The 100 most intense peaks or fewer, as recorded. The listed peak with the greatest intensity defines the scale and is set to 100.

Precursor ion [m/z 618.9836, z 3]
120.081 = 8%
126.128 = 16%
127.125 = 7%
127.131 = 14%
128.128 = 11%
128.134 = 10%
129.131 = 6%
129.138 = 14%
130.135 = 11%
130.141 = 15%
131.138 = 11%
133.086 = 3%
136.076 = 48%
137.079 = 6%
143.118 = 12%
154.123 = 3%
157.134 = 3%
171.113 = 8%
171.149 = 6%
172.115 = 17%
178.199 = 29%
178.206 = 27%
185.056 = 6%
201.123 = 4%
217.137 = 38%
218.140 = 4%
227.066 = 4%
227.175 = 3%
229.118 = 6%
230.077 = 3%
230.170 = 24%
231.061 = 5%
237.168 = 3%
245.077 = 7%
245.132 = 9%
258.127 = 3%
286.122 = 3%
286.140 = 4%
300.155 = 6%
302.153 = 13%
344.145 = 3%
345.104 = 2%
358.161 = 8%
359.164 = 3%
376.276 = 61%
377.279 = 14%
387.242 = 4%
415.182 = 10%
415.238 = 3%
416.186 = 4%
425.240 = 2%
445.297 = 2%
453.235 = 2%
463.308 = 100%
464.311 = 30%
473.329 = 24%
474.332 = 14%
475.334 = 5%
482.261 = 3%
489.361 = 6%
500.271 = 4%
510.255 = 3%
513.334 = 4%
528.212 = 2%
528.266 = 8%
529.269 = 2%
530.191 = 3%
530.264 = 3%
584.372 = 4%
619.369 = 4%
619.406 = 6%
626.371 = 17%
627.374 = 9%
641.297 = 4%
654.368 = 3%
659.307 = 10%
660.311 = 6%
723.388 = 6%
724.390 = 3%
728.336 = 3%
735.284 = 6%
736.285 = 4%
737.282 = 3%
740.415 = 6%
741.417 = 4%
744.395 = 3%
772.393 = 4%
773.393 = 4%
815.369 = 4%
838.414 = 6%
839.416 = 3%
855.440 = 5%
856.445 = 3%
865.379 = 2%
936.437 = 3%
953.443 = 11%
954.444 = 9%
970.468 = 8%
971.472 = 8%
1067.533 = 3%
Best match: MIGLEDLIDDNYSK[TMT6plex] (almost certain)
Mods: a TMT 6/10/11-plex tag on K14; Calculated monoisotopic mass: 1853.9284 Da; Precursor mass error: +0.3 ppm; Source protein: FGGY carbohydrate kinase domain-containing protein (Fggy, A2AJL3); Location: 210-223; Taxon: Mus musculus; Stretches of unproven order: M1-I2, E5-D6
Fragment ions:
- 376.276: y1+
- 463.308: y2+
- 626.371: y3+
- 740.415: y4+
- 855.440: y5+
- 970.468: y6+
- 245.132: b2+
- 302.153: b3+
- 415.238: b4+
- 659.307: b6+
- 772.393: b7+
- 445.297: y2-H2O+
- 723.388: y4-NH3+
- 838.414: y5-NH3+
- 953.443: y6-NH3+
- 641.297: b6-H2O+
- 217.137: a2+
- 387.242: a4+
- 744.395: a7+
- 143.118: internal IG-CO
- 171.113: internal IG
- 201.123: internal DL-CO
- 227.066: internal ED-H2O
- 227.175: internal LI
- 229.118: internal DL
- 230.077: internal DN
- 231.061: internal DD
- 245.077: internal ED
- 300.155: internal GLE
- 344.145: internal IDD
- 345.104: internal DDN
- 358.161: internal LED
- 415.182: internal GLED
- 136.076: Imm-Y
- 230.170: intact tag
- 126.128: tag reporter
- 127.125: tag reporter
- 127.131: tag reporter
- 128.128: tag reporter
- 128.134: tag reporter
- 129.131: tag reporter
- 129.138: tag reporter
- 130.135: tag reporter
- 130.141: tag reporter
- 131.138: tag reporter
- 137.079: Imm-Y M+1
- 218.140: a2+ M+1
- 359.164: internal LED M+1
- 377.279: y1+ M+1
- 416.186: internal GLED M+1
- 464.311: y2+ M+1
- 627.374: y3+ M+1
- 660.311: b6+ M+1
- 724.390: y4-NH3+ M+1
- 741.417: y4+ M+1
- 839.416: y5-NH3+ M+1
- 856.445: y5+ M+1
- 954.444: y6-NH3+ M+1
- 971.472: y6+ M+1

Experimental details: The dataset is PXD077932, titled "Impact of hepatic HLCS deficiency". The sample is from Mus musculus. Sample details: run type: fraction series; material: liver; genotype: Hlcs floxed; time: 24 h fasted; tmt mix: eGFP-injected control and iCre-injected Hlcs liver knockout; fraction: 15. Cleaved with trypsin. Instrument: Orbitrap Fusion Lumos (fragmentation by HCD).